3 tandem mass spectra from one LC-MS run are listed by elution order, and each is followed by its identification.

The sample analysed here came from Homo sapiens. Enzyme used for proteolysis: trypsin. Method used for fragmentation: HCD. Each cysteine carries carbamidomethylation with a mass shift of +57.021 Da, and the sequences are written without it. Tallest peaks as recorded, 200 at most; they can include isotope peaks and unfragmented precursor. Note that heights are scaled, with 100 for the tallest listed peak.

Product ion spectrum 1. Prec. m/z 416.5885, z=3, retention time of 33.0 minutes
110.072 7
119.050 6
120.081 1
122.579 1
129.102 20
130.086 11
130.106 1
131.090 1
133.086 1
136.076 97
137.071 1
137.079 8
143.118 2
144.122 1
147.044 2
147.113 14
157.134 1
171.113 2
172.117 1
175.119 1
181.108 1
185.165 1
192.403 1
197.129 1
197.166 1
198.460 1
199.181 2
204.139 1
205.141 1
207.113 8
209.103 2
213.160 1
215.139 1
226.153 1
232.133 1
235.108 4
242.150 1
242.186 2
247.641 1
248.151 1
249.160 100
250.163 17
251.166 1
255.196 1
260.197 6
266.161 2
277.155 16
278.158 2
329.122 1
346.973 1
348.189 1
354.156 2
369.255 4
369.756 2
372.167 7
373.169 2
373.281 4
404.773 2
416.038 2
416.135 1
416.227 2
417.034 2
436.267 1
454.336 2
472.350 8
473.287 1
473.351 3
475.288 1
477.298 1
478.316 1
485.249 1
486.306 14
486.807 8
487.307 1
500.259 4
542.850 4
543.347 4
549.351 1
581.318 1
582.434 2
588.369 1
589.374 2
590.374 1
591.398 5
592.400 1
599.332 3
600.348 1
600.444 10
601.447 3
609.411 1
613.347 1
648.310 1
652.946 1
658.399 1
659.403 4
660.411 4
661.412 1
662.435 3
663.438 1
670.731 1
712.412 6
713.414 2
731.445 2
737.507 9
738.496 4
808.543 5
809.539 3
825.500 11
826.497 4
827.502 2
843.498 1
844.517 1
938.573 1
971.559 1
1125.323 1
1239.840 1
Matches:
#1 YIYAHKVLLK (prob. 99%)
Mods: none | Monoisotopic mass: 1246.7438 Da | Bonds covered: 9 of 9 | Taxon: Homo sapiens
Identified fragments: 147.11 -> y1, 260.20 -> y2, 373.28 -> y3, 472.35 -> y4, 600.44 -> y5, 737.51 -> y6, 369.26 -> y6^2, 808.54 -> y7, 404.77 -> y7^2, 486.31 -> y8^2, 542.85 -> y9^2, 277.16 -> b2, 648.31 -> b5, 129.10 -> y1-H2O, 130.09 -> y1-NH3, 242.19 -> y2-H2O, 454.34 -> y4-H2O, 249.16 -> a2, 181.11 -> internal AH-CO, 185.17 -> internal VL-CO, 207.11 -> internal YA-CO, 209.10 -> internal AH, 213.16 -> internal VL, 235.11 -> internal YA, 266.16 -> internal HK, 348.19 -> internal IYA, 372.17 -> internal YAH, 436.27 -> internal AHKV, 478.32 -> internal HKVL, 485.25 -> internal IYAH, 500.26 -> internal YAHK, 110.07 -> imm H, 136.08 -> imm Y, 130.11 -> y1-H2O M+1, 131.09 -> y1-NH3 M+1, 137.08 -> imm Y M+1, 250.16 -> a2 M+1, 251.17 -> a2 M+2, 278.16 -> b2 M+1, 369.76 -> y6^2 M+1, 373.17 -> internal YAH M+1, 473.35 -> y4 M+1, 486.81 -> y8^2 M+1, 487.31 -> y8^2 M+2, 543.35 -> y9^2 M+1, 601.45 -> y5 M+1, 809.54 -> y7 M+1

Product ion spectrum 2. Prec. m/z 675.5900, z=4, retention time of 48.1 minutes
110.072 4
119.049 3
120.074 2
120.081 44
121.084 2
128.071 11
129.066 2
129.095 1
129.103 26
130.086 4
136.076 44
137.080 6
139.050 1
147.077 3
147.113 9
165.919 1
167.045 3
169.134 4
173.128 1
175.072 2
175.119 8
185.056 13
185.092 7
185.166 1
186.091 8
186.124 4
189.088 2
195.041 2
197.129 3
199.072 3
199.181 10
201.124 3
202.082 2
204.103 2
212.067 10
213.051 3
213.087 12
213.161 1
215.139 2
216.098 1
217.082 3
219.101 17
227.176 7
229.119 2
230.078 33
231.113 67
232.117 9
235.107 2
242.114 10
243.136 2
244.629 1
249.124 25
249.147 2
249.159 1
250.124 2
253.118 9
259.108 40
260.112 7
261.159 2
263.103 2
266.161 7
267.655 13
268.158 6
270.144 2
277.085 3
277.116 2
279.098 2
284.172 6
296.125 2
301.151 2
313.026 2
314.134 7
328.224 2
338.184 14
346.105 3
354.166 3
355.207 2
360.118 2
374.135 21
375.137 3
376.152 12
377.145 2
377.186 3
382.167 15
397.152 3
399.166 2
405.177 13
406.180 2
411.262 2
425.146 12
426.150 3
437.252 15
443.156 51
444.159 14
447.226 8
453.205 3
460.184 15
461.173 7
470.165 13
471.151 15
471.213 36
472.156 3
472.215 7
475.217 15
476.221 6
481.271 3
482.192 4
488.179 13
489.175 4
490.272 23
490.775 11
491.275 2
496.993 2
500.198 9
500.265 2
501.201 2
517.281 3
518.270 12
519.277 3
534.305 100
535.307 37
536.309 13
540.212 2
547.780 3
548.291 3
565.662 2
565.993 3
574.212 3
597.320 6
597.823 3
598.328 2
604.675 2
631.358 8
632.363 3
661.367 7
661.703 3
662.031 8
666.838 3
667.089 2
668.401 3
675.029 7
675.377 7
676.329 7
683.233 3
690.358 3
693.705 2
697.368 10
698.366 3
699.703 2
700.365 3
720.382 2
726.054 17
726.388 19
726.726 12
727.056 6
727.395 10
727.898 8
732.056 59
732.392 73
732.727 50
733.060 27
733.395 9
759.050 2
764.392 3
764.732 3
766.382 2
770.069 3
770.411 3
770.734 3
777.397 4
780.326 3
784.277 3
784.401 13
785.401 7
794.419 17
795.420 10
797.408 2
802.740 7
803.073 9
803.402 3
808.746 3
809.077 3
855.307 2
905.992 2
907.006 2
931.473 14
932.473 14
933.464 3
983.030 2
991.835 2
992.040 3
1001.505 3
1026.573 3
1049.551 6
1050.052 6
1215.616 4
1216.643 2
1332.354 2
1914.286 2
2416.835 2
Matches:
#1 EFDNPDTADLKFLVDGKYIYAHK (prob. 99%)
Mods: none | Monoisotopic mass: 2698.3279 Da | Bonds covered: 15 of 22 | Taxon: Homo sapiens
Identified fragments: 147.11 -> y1, 284.17 -> y2, 355.21 -> y3, 518.27 -> y4, 631.36 -> y5, 794.42 -> y6, 490.27 -> y8^2, 547.78 -> y9^2, 597.32 -> y10^2, 565.66 -> y14^3, 661.37 -> y17^3, 699.70 -> y18^3, 732.06 -> y19^3, 770.07 -> y20^3, 277.12 -> b2, 129.10 -> y1-H2O, 130.09 -> y1-NH3, 266.16 -> y2-H2O, 338.18 -> y3-NH3, 500.27 -> y4-H2O, 777.40 -> y6-NH3, 983.03 -> y17-NH3^2, 259.11 -> b2-H2O, 374.14 -> b3-H2O, 488.18 -> b4-H2O, 249.12 -> a2, 296.13 -> internal PDT-H2O, 301.15 -> internal DGK, 314.13 -> internal PDT, 377.15 -> internal FDN, 500.20 -> internal PDTAD, 110.07 -> imm H, 120.08 -> imm F, 136.08 -> imm Y, 121.08 -> imm F M+1, 137.08 -> imm Y M+1, 260.11 -> b2-H2O M+1, 375.14 -> b3-H2O M+1, 490.78 -> y8^2 M+1, 491.28 -> y8^2 M+2, 501.20 -> internal PDTAD M+1, 519.28 -> y4 M+1, 565.99 -> y14^3 M+1, 597.82 -> y10^2 M+1, 598.33 -> y10^2 M+2, 632.36 -> y5 M+1, 661.70 -> y17^3 M+1, 732.39 -> y19^3 M+1, 732.73 -> y19^3 M+2, 733.06 -> y19^3 M+3, 795.42 -> y6 M+1

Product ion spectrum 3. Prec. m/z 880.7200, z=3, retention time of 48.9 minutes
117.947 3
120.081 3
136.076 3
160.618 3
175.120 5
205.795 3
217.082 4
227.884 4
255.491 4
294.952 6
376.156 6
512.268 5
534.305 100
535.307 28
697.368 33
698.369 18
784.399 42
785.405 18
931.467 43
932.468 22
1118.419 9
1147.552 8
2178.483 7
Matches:
#1 SSLEDNEDDIVEM[Oxidation]SEFSYPVYR (prob. 90%)
Mods: oxidation on M13 | Monoisotopic mass: 2639.1221 Da | Bonds covered: 6 of 21 | Taxon: Homo sapiens
Identified fragments: 175.12 -> y1, 534.31 -> y4, 697.37 -> y5, 784.40 -> y6, 931.47 -> y7, 1147.55 -> y9, 217.08 -> internal SE, 376.16 -> internal VEM[Oxidation], 120.08 -> imm F, 136.08 -> imm Y, 535.31 -> y4 M+1, 698.37 -> y5 M+1, 785.41 -> y6 M+1, 932.47 -> y7 M+1